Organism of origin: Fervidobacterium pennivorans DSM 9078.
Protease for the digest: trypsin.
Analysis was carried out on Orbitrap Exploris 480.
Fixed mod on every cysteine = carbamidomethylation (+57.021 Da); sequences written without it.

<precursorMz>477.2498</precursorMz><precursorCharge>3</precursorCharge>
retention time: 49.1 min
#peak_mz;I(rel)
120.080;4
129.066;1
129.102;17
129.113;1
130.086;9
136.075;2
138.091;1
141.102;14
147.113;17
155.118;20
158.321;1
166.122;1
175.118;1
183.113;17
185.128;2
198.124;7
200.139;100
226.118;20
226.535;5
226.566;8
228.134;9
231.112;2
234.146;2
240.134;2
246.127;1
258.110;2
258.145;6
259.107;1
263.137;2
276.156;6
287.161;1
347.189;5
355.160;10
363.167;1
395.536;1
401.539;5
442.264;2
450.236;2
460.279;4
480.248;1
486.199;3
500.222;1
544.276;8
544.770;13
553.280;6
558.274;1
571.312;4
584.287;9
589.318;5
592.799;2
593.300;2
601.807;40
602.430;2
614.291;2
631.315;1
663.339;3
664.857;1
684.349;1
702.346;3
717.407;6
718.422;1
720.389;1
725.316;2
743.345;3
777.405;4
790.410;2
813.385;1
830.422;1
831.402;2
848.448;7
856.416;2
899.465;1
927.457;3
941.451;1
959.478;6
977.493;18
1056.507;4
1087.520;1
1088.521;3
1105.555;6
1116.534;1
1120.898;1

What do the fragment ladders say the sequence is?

Converting the precursor at m/z 477.2498 (3+) to neutral mass gives 1428.728 Da.

Series: y; read from: C-terminus; start: water plus a proton (19.018):
y1 147.113: +128.095 = K
y2 276.156: +129.043 = E
y3 347.189: +71.033 = A
y4 460.279: +113.090 = L/I
y5 589.318: +129.039 = E
y6 717.407: +128.089 = K
y7 848.448: +131.041 = M
y8 977.493: +129.045 = E
y9 1105.555: +128.062 = Q
Step from the final y ion to the whole peptide (MH+): 324.18 = a gap (residues unknown)

The steps fix [324.18]QEMKELAEK, where a mass stands for residues that they leave open. Read L as L or I.

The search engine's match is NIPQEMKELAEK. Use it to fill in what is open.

The gap of 324.18 is NIP, calculated 324.180.
Peptide mass: 1428.728 Da (calculated).

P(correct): 0.99
Labelled peaks: y(1) (147.113) | y(2) (276.156) | y(3) (347.189) | y(4) (460.279) | y(5) (589.318) | y(6) (717.407) | y(7) (848.448) | y(8) (977.493) | y(9) (1105.555) | y(9)^2 (553.280) | y(10)^2 (601.807) | y(10)^3 (401.539) | b(2) (228.134) | y(1)-18 (129.102) | y(1)-17 (130.086) | y(2)-18 (258.145) | y(4)-18 (442.264) | y(5)-18 (571.312) | y(8)-18 (959.478) | y(8)-18^2 (480.248) | y(9)-17 (1088.521) | y(9)-18^2 (544.276) | y(9)-17^2 (544.770) | y(10)-18^2 (592.799) | y(10)-17^2 (593.300) | a(2) (200.139) | LA internal (185.128) | PQ-28 internal (198.124) | PQ internal (226.118) | QE internal (258.110) | PQE internal (355.160) | PQEM internal (486.199)